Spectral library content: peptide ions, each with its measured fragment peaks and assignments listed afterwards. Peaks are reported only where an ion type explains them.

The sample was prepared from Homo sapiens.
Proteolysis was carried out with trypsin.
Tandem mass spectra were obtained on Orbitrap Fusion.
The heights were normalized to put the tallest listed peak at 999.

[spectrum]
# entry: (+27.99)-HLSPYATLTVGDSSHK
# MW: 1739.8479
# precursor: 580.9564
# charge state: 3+
M/Z,norm. int.,Ion
110.071,285,imm(H)
129.102,550,y_1-H2O
136.076,405,imm(Y)
147.113,222,y_1
166.062,244,b_1
348.165,220,b_3-H2O
366.179,401,b_3
390.689,279,b_7-H2O++
447.236,225,b_8-H2O++
458.233,262,y_4
626.298,431,b_5
630.290,999,y_6
697.335,355,b_6
729.358,603,y_7
780.373,665,b_7-H2O
830.406,601,y_8
Probability correct: 0.90

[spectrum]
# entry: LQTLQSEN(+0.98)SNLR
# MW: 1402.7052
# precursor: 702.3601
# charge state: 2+
M/Z,norm. int.,Ion
225.124,288,b_2-NH3
242.150,511,b_2
343.200,407,b_3
402.245,186,y_3
489.281,626,y_4
604.311,394,y_5
820.386,999,y_7
948.453,643,y_8
1061.532,408,y_9
1162.583,523,y_10
Probability correct: 0.98

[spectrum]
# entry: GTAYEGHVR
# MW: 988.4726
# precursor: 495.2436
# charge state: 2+
M/Z,norm. int.,Ion
110.072,130,imm(H)
112.087,33,imm(R-NH3)
131.082,242,a_2
136.077,610,imm(Y)
141.067,428,b_2-H2O
145.097,80,int. TA-CO
159.077,209,b_2
173.094,66,int. TA
175.120,571,y_1
195.090,97,int. GH
207.114,334,int. AY-CO
212.105,422,b_3-H2O
235.111,76,int. AY
274.188,123,y_2
290.157,102,y_5-H2O++
324.133,144,int. EGH
380.696,93,y_6++
411.247,88,y_3
423.201,75,int. EGHV
451.245,67,y_4-NH3
468.271,999,y_4
579.300,183,y_5-H2O
597.315,898,y_5
760.378,522,y_6
831.421,385,y_7
Probability correct: 0.99